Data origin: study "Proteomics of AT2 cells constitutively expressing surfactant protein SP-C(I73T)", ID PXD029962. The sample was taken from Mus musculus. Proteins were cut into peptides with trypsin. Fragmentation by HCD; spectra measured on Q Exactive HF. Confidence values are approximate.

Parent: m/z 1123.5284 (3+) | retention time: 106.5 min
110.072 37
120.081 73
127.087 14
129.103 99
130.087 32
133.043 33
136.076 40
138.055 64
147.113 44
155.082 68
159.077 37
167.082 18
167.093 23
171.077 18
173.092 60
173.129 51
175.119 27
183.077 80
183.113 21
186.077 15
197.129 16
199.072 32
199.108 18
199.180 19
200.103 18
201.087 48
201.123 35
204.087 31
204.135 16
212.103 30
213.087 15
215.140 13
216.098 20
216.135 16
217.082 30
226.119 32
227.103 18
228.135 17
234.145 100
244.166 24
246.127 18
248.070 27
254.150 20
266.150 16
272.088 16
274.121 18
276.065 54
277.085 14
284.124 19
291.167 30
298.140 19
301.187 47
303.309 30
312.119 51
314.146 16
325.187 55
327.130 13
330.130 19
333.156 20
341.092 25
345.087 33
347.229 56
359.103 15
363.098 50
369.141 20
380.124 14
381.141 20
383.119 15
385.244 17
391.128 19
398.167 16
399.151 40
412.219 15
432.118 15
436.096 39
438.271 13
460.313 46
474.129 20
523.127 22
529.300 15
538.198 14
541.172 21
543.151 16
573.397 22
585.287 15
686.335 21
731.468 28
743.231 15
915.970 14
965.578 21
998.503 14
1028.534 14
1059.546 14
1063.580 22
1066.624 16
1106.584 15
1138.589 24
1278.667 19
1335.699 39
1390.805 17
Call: EAESC[+57.0215]DC[+57.0215]LQGFQLTH[+57.0215]SLGGGTGSGMGTLLISK (0.35)
Matched peaks: 234.145 y2, 129.103 y1-H2O, 183.077 b2-H2O, 120.081 imm(F), 173.092 a2, 347.229 y3, 312.119 b3-H2O, 363.098 internal-SC[+57.0215]D, 201.087 b2, 460.313 y4, 147.113 y1, 399.151 b4-H2O, 1335.699 y15, 436.096 internal-C[+57.0215]DC[+57.0215], 110.072 imm(H), 133.043 imm(C(cam)), 345.087 internal-SC[+57.0215]D-H2O, 130.087 y1-NH3, 731.468 y7, 1138.589 y23++, 523.127 internal-SC[+57.0215]DC[+57.0215], 1063.580 y11, 573.397 y5, 333.156 internal-QGF, 216.098 internal-GGT, 330.130 b3, 1278.667 y14, 385.244 internal-GTLL, 228.135 internal-LGG, 216.135 y2-H2O, 915.970 y19++